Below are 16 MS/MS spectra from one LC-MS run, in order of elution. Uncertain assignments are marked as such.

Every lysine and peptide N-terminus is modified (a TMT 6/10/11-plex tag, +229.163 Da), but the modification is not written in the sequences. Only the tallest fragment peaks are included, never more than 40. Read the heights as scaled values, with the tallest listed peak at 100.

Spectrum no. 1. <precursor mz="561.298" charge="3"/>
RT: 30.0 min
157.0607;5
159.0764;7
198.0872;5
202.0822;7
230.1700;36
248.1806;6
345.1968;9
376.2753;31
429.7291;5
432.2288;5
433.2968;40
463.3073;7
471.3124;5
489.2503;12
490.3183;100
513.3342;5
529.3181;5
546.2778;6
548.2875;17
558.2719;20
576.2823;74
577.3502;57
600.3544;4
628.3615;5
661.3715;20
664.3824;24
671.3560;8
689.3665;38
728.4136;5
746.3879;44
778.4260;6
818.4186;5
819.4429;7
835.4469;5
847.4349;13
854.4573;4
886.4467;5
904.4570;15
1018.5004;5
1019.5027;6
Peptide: DSGSLGTGNSSGGK
Estimated confidence: 99%
Identified fragments: y1+ = 376.2753, y2+ = 433.2968, y3+ = 490.3183, y4+ = 577.3502, y5+ = 664.3824, y6+ = 778.4260, y7+ = 835.4469, b1+ = 345.1968, b2+ = 432.2288, b3+ = 489.2503, b4+ = 576.2823, b5+ = 689.3665, b6+ = 746.3879, b7+ = 847.4349, b8+ = 904.4570, b9+ = 1018.5004, y7-NH3+ = 818.4186, b4-H2O+ = 558.2719, b5-H2O+ = 671.3560, b8-H2O+ = 886.4467, a4+ = 548.2875, a5+ = 661.3715, a7+ = 819.4429, internal-GT = 159.0764, internal-NS = 202.0822, cleaved tag = 230.1700, b9+ isotope = 1019.5027

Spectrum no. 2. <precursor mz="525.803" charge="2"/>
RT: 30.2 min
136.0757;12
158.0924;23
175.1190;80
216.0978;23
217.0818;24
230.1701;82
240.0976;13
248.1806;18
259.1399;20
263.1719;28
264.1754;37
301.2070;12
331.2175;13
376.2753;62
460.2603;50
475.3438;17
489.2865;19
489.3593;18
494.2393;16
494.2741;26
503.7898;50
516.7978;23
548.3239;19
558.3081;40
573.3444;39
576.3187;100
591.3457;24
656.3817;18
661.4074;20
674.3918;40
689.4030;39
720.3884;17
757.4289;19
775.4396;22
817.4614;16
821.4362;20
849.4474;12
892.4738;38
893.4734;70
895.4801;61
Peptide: TELTTTR
Estimated confidence: 99%
Protein: Chascon, isoform D (chas, X2JE77)
Residues: 255-261
Identified fragments: y1+ = 175.1190, y5+ = 591.3457, y6+ = 720.3884, b1+ = 331.2175, b2+ = 460.2603, b3+ = 573.3444, b4+ = 674.3918, b5+ = 775.4396, y1-NH3+ = 158.0924, y2-NH3+ = 259.1399, b4-H2O+ = 656.3817, b5-H2O+ = 757.4289, precursor-H2O++ = 516.7978, cleaved tag = 230.1701

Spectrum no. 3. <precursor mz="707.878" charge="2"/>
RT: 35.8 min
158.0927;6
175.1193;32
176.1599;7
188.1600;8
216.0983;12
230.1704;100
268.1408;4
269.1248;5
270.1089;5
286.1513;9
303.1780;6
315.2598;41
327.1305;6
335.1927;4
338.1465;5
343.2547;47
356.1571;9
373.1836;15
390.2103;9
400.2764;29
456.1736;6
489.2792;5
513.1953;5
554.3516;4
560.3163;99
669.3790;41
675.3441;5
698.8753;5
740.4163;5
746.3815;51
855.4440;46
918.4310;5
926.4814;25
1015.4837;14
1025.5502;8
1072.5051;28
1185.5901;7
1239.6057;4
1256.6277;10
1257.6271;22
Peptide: LGPGDADAVSQR
Estimated confidence: 99%
Protein: Serpin, putative (Spn43Ab, Q9U5W8)
Residues: 81-92
Identified fragments: y1+ = 175.1193, y2+ = 303.1780, y3+ = 390.2103, y4+ = 489.2792, y5+ = 560.3163, y6+ = 675.3441, y7+ = 746.3815, y9+ = 918.4310, y10+ = 1015.4837, y11+ = 1072.5051, b1+ = 343.2547, b2+ = 400.2764, b4+ = 554.3516, b5+ = 669.3790, b6+ = 740.4163, b7+ = 855.4440, b8+ = 926.4814, b9+ = 1025.5502, y1-NH3+ = 158.0927, y2-NH3+ = 286.1513, y3-NH3+ = 373.1836, a1+ = 315.2598, precursor-H2O++ = 698.8753, internal-SQ = 216.0983, internal-PGD = 270.1089, internal-GPGD = 327.1305, internal-PGDAD = 456.1736, cleaved tag = 230.1704

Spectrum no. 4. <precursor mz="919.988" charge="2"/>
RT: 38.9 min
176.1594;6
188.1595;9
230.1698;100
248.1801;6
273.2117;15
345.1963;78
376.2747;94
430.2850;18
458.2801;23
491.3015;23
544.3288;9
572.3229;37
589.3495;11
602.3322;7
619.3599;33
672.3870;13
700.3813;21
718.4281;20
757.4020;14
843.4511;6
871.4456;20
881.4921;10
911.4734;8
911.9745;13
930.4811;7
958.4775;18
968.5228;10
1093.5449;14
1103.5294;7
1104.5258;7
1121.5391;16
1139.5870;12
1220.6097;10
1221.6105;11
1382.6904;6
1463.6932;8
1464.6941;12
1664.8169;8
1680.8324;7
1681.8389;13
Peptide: DLNQGNSYVQDK
Estimated confidence: 99%
Identified fragments: y1+ = 376.2747, y2+ = 491.3015, y3+ = 619.3599, y4+ = 718.4281, y5+ = 881.4921, y6+ = 968.5228, y8+ = 1139.5870, b1+ = 345.1963, b2+ = 458.2801, b3+ = 572.3229, b4+ = 700.3813, b5+ = 757.4020, b6+ = 871.4456, b7+ = 958.4775, b8+ = 1121.5391, b9+ = 1220.6097, b11+ = 1463.6932, y3-NH3+ = 602.3322, b8-H2O+ = 1103.5294, a2+ = 430.2850, a3+ = 544.3288, a4+ = 672.3870, a6+ = 843.4511, a7+ = 930.4811, a8+ = 1093.5449, precursor-NH3++ = 911.4734, cleaved tag = 230.1698, precursor-NH3++ isotope = 911.9745, b8-H2O+ isotope = 1104.5258, b9+ isotope = 1221.6105, b11+ isotope = 1464.6941

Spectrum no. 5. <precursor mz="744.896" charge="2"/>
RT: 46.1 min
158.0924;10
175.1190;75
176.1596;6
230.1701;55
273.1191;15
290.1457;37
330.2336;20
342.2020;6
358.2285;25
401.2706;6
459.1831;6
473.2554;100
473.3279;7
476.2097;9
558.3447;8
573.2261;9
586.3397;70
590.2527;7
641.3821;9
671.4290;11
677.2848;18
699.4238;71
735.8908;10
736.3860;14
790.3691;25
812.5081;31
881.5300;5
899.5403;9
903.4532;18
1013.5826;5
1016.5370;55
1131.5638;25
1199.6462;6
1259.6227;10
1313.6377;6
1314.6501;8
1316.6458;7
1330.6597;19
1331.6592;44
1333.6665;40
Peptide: QDLILSNGEDR
Estimated confidence: 99%
Protein: Coatomer subunit alpha (alphaCOP, O77285)
Residues: 264-274
Identified fragments: y1+ = 175.1190, y2+ = 290.1457, y4+ = 476.2097, y5+ = 590.2527, y6+ = 677.2848, y7+ = 790.3691, y8+ = 903.4532, y9+ = 1016.5370, y10+ = 1131.5638, b1+ = 358.2285, b2+ = 473.2554, b3+ = 586.3397, b4+ = 699.4238, b5+ = 812.5081, b6+ = 899.5403, b7+ = 1013.5826, b9+ = 1199.6462, y1-NH3+ = 158.0924, y2-NH3+ = 273.1191, y4-NH3+ = 459.1831, y5-NH3+ = 573.2261, b6-H2O+ = 881.5300, a1+ = 330.2336, a3+ = 558.3447, a4+ = 671.4290, precursor-H2O++ = 735.8908, precursor-NH3++ = 736.3860, internal-DLI = 342.2020, cleaved tag = 230.1701

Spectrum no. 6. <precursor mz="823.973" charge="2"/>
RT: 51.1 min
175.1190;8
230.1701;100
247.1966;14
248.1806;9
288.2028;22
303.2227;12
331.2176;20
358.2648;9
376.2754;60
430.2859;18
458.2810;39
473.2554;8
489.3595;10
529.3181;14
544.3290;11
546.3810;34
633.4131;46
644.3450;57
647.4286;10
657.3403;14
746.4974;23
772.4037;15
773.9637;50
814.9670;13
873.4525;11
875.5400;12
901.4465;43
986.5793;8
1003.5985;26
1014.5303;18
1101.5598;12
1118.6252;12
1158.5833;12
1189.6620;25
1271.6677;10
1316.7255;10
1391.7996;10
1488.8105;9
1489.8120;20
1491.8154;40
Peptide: TPNDTLETAVK
Estimated confidence: 99%
Identified fragments: y1+ = 376.2754, y3+ = 546.3810, y4+ = 647.4286, y10+ = 1316.7255, b1+ = 331.2176, b4+ = 657.3403, b8+ = 1101.5598, b10+ = 1271.6677, y1-H2O+ = 358.2648, a1+ = 303.2227, precursor-H2O++ = 814.9670, cleaved tag = 230.1701

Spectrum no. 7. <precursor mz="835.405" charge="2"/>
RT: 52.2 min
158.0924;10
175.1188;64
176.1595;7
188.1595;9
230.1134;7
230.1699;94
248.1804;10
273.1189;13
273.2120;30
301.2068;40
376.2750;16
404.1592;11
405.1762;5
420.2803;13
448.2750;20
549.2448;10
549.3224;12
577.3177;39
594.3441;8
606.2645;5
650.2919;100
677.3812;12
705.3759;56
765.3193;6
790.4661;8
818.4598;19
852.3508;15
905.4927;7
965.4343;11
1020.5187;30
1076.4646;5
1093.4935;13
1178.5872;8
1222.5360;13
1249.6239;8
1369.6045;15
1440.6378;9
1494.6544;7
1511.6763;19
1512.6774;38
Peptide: AFEQISDTGAMDR
Estimated confidence: 99%
Protein: LP02352p (Dmel\CG18596, Q9VD22)
Residues: 673-685
Identified fragments: y1+ = 175.1188, y5+ = 549.2448, y6+ = 650.2919, y7+ = 765.3193, y8+ = 852.3508, y9+ = 965.4343, y10+ = 1093.4935, y11+ = 1222.5360, y12+ = 1369.6045, b1+ = 301.2068, b2+ = 448.2750, b3+ = 577.3177, b4+ = 705.3759, b5+ = 818.4598, b6+ = 905.4927, b7+ = 1020.5187, b9+ = 1178.5872, b10+ = 1249.6239, y1-NH3+ = 158.0924, y2-NH3+ = 273.1189, y3-NH3+ = 404.1592, y10-NH3+ = 1076.4646, a1+ = 273.2120, a2+ = 420.2803, a3+ = 549.3224, a4+ = 677.3812, a5+ = 790.4661, internal-TGA = 230.1134, internal-FEQ = 405.1762, cleaved tag = 230.1699

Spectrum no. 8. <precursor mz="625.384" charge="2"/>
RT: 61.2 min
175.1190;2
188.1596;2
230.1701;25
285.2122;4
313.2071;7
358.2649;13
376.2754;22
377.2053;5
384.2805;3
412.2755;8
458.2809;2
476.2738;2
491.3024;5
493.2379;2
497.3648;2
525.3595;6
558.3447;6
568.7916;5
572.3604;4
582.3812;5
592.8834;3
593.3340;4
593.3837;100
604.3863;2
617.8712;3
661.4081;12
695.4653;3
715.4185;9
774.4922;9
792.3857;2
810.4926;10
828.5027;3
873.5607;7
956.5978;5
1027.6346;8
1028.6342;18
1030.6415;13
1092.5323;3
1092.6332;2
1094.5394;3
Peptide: M[+15.9949]VIGIDK
Estimated confidence: 75%
Runners-up: M[+15.9949]VLGLDK [20%]
I/L variants: identical fragment masses.
Identified fragments for the leading candidate: y1+ = 376.2754, y2+ = 491.3024, y3+ = 604.3863, y4+ = 661.4081, y5+ = 774.4922, y6+ = 873.5607, b1+ = 377.2053, b2+ = 476.2738, y1-H2O+ = 358.2649, b2-CH4SO+ = 412.2755, b3-CH4SO+ = 525.3595, b4-CH4SO+ = 582.3812, b5-CH4SO+ = 695.4653, b6-CH4SO+ = 810.4926, precursor-CH4SO++ = 593.3837, cleaved tag = 230.1701

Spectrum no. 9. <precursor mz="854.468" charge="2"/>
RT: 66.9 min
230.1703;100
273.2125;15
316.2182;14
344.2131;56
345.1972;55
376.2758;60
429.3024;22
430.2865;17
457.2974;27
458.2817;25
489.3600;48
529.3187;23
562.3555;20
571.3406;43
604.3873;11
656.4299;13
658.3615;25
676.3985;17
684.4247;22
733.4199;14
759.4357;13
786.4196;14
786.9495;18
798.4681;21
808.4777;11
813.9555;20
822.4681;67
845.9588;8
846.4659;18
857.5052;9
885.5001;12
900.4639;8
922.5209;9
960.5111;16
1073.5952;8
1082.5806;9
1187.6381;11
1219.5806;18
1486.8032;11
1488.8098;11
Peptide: DIAEQNGFDIK
Estimated confidence: 99%
Protein: Beta-ureidopropionase (pyd3, Q6NP10)
Residues: 68-78
Identified fragments: y1+ = 376.2758, y2+ = 489.3600, y3+ = 604.3873, y5+ = 808.4777, y6+ = 922.5209, b1+ = 345.1972, b2+ = 458.2817, b3+ = 529.3187, b4+ = 658.3615, b5+ = 786.4196, b6+ = 900.4639, b9+ = 1219.5806, a2+ = 430.2865, precursor-NH3++ = 845.9588, cleaved tag = 230.1703
Probable co-eluting peptide: NINLNSM[+15.9949]NWK [z=2] - b2+ = 457.2974, y2+ = 562.3555, b3+ = 571.3406, y3+ = 676.3985, b4+ = 684.4247, b5+ = 798.4681, b6+ = 885.5001

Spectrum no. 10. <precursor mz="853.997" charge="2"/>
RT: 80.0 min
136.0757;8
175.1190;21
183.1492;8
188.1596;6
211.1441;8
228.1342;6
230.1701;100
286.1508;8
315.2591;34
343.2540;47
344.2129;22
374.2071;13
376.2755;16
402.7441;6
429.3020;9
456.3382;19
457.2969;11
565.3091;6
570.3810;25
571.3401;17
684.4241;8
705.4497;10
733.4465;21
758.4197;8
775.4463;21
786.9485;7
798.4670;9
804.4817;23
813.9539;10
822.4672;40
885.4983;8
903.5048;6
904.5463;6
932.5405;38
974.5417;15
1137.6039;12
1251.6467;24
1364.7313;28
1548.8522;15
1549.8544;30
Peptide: IINYAQPIYVQR
Estimated confidence: 99%
Protein: Lysophosphatidylcholine acyltransferase (LPCAT, Q0KHU5)
Residues: 190-201
Identified fragments: y1+ = 175.1190, y4+ = 565.3091, y6+ = 775.4463, y7+ = 903.5048, y8+ = 974.5417, y9+ = 1137.6039, y10+ = 1251.6467, y11+ = 1364.7313, b1+ = 343.2540, b2+ = 456.3382, b3+ = 570.3810, b4+ = 733.4465, b5+ = 804.4817, b6+ = 932.5405, y2-NH3+ = 286.1508, y6-NH3+ = 758.4197, a1+ = 315.2591, a4+ = 705.4497, a6+ = 904.5463, internal-PI-CO = 183.1492, internal-PI = 211.1441, internal-IN = 228.1342, internal-PIY = 374.2071, Imm-Y = 136.0757, cleaved tag = 230.1701
Probable co-eluting peptide: NINLNSM[+15.9949]NWK [z=2] - y1+ = 376.2755, b2+ = 457.2969, b3+ = 571.3401, b4+ = 684.4241, b5+ = 798.4670, b6+ = 885.4983

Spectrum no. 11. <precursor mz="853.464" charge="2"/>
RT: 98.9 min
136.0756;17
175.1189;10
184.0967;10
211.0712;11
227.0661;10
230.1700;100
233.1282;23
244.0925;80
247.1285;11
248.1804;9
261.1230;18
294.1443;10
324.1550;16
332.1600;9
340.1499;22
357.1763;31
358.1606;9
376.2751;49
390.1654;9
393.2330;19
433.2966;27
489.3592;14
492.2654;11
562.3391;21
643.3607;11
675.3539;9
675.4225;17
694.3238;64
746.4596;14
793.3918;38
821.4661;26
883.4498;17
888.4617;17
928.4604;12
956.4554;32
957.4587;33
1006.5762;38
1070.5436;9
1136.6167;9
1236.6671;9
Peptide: YIGFGLSEM[+15.9949]SK
Estimated confidence: 60%
Identified fragments: y1+ = 376.2751, b1+ = 393.2330, y9-CH4SO+ = 1136.6167, precursor-CH4SO++ = 821.4661, Imm-Y = 136.0756, cleaved tag = 230.1700

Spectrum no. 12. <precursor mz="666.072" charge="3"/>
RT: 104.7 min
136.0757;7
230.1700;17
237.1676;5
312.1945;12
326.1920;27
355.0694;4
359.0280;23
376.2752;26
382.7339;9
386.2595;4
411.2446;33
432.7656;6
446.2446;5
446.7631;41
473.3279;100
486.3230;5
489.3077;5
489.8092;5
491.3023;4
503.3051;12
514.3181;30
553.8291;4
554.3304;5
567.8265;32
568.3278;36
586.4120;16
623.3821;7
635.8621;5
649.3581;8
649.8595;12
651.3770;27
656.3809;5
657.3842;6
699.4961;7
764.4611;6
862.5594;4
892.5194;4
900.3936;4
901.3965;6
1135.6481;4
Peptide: VGQHIGALEYLLPK
Estimated confidence: 99%
Protein: AarF domain-containing kinase 1 (Adck1, Q9W133)
Residues: 97-110
Identified fragments: y1+ = 376.2752, y2+ = 473.3279, y2++ = 237.1676, y3+ = 586.4120, y4+ = 699.4961, y5+ = 862.5594, b2+ = 386.2595, b3+ = 514.3181, b4+ = 651.3770, b4++ = 326.1920, b5+ = 764.4611, b5++ = 382.7339, b6++ = 411.2446, b7+ = 892.5194, b7++ = 446.7631, b8++ = 503.3051, b9++ = 567.8265, b10++ = 649.3581, a3+ = 486.3230, a4+ = 623.3821, Imm-Y = 136.0757, cleaved tag = 230.1700, b9++ isotope = 568.3278, b10++ isotope = 649.8595

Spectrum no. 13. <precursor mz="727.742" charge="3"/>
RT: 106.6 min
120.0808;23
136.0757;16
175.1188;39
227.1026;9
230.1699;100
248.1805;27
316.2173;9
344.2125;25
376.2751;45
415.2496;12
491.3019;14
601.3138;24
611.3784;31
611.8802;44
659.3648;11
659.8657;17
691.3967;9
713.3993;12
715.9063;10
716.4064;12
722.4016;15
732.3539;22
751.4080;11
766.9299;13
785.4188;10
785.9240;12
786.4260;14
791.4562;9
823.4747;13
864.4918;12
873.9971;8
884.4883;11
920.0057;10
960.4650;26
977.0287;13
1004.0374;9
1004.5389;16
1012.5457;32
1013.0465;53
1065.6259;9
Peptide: NAGEMIDKLTLTFNR
Estimated confidence: 99%
Protein: ATP synthase subunit gamma, mitochondrial (ATPsyngamma, O01666)
Residues: 262-276
Identified fragments: y1+ = 175.1188, y6+ = 751.4080, y7+ = 864.4918, y8++ = 611.3784, b1+ = 344.2125, b2+ = 415.2496, b4+ = 601.3138, b5+ = 732.3539, b7+ = 960.4650, b8++ = 659.3648, b9++ = 715.9063, a1+ = 316.2173, Imm-F = 120.0808, cleaved tag = 230.1699, y8++ isotope = 611.8802, b8++ isotope = 659.8657, b9++ isotope = 716.4064

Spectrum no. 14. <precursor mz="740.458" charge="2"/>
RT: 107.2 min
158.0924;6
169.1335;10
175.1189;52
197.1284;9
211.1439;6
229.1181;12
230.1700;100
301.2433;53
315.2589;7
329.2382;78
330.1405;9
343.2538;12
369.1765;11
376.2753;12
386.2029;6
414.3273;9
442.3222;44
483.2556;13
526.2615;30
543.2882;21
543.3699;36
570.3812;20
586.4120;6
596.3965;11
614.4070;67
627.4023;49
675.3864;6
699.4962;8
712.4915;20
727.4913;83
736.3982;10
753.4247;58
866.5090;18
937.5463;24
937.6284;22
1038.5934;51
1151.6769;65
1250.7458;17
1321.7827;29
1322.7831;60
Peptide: VITALPLPVGDR
Estimated confidence: 99%
Protein: Apolipoprotein lipid transfer particle (Apoltp, Q7KTG2)
Residues: 2603-2614
Identified fragments: y1+ = 175.1189, y5+ = 543.2882, y7+ = 753.4247, y8+ = 866.5090, y9+ = 937.5463, y10+ = 1038.5934, y11+ = 1151.6769, b1+ = 329.2382, b2+ = 442.3222, b3+ = 543.3699, b4+ = 614.4070, b5+ = 727.4913, b7+ = 937.6284, y1-NH3+ = 158.0924, y3-NH3+ = 330.1405, y5-NH3+ = 526.2615, y7-NH3+ = 736.3982, b4-H2O+ = 596.3965, a1+ = 301.2433, a2+ = 414.3273, a4+ = 586.4120, a5+ = 699.4962, internal-PV-CO = 169.1335, internal-PV = 197.1284, internal-LP = 211.1439, internal-PVGD = 369.1765, cleaved tag = 230.1700

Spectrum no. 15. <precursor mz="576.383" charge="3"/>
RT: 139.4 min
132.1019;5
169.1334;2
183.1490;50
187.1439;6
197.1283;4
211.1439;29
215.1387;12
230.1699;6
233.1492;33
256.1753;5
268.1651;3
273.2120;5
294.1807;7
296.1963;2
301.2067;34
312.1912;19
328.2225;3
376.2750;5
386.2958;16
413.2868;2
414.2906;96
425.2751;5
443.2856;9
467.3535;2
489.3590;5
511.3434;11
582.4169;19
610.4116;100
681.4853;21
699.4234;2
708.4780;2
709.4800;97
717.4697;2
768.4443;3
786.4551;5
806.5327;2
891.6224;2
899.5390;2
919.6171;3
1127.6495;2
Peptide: AIPVVPITLFAK
Estimated confidence: 90%
Protein: Uroporphyrinogen decarboxylase (Urod, Q8MRV9)
Residues: 247-258
Identified fragments: y1+ = 376.2750, b1+ = 301.2067, b2+ = 414.2906, b3+ = 511.3434, b4+ = 610.4116, b5+ = 709.4800, b6+ = 806.5327, b7+ = 919.6171, a1+ = 273.2120, a2+ = 386.2958, a4+ = 582.4169, a5+ = 681.4853, a7+ = 891.6224, internal-PV-CO = 169.1334, internal-IP-CO = 183.1490, internal-IT-CO = 187.1439, internal-PV = 197.1283, internal-IP = 211.1439, internal-IT = 215.1387, internal-PIT-H2O = 294.1807, internal-PVV = 296.1963, internal-PIT = 312.1912, internal-ITL = 328.2225, internal-PITL = 425.2751, cleaved tag = 230.1699
Probable co-eluting peptide: LLEGGSLLDIIK [z=3] - y2+ = 489.3590, b5+ = 699.4234, y4+ = 717.4697, b6+ = 786.4551, b7+ = 899.5390, b9+ = 1127.6495

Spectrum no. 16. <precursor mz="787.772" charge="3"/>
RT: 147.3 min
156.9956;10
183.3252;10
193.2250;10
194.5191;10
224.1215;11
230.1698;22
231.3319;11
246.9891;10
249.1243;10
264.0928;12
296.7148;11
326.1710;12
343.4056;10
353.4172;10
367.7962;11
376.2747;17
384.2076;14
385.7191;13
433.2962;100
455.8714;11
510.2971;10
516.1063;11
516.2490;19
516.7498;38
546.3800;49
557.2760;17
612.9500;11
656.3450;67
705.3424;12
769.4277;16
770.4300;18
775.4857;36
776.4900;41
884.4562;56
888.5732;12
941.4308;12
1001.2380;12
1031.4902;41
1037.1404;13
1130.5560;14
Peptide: DPDVLDM[+15.9949]VIETLTQIGK
Estimated confidence: 99%
Identified fragments: y1+ = 376.2747, y2+ = 433.2962, y3+ = 546.3800, y5+ = 775.4857, y6+ = 888.5732, b3+ = 557.2760, b4+ = 656.3450, b5+ = 769.4277, b6+ = 884.4562, b7+ = 1031.4902, b8+ = 1130.5560, cleaved tag = 230.1698

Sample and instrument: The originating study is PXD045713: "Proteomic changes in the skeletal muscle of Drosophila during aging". Sample from Drosophila melanogaster. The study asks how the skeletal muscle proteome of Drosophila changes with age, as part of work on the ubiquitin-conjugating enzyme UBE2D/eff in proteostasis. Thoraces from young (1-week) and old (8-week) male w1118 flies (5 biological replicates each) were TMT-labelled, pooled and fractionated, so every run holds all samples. Sample details: run type: fraction series; strain: w1118; material: thorax (skeletal muscle), male; mixed conditions: age 1 week and 8 weeks; fraction: 9. Digest: trypsin. Instrument = Orbitrap Fusion; fragmentation = HCD.